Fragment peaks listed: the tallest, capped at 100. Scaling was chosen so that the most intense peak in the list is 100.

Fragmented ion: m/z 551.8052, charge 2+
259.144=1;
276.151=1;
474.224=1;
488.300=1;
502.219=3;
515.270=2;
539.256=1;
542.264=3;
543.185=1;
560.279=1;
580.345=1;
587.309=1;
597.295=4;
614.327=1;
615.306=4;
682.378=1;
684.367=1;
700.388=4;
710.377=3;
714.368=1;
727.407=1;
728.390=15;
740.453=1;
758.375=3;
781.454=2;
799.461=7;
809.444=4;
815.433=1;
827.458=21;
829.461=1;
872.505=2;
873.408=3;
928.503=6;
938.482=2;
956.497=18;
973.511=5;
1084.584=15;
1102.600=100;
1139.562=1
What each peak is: y2 +EK = 276.151 | y4 +LV = 488.300 | y7 +DRI = 872.505 | b4 = 502.219 | b5 +I = 615.306 | b6 +L = 728.390 | b7 +V = 827.458 | b8 +E = 956.497 | y6-NH3 = 740.453 | b5-H2O = 597.295 | b6-H2O = 710.377 | b7-H2O = 809.444 | b8-H2O = 938.482 | a4 = 474.224 | a5 = 587.309 | a6 = 700.388 | a7 = 799.461 | a8 = 928.503 | precursor = 1102.600
Sequence: ETDRILVEK, probability 0.99
PTMs: none | Formula: C47H83N13O17 | Calculated monoisotopic mass: 1101.6030 Da | Mass error: -6.5 ppm | Cleavages seen: 6 of 8 | Protein: ER membrane protein complex subunit 4 (EMC4, Q5J8M3) | Protein positions: 59-67 | Taxon: Homo sapiens | Measured neutral mass: 1101.596 Da

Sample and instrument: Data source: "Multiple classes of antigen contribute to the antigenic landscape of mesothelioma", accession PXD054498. The origin of the sample is Homo sapiens. The sample: material: pleural effusion cells; clinical group: epithelioid malignant pleural mesothelioma; extract: HLA class I peptides (W6/32 immunoprecipitation). No protease was used to prepare these peptides. Mass spectrometer used: Bruker Daltonics timsTOF series.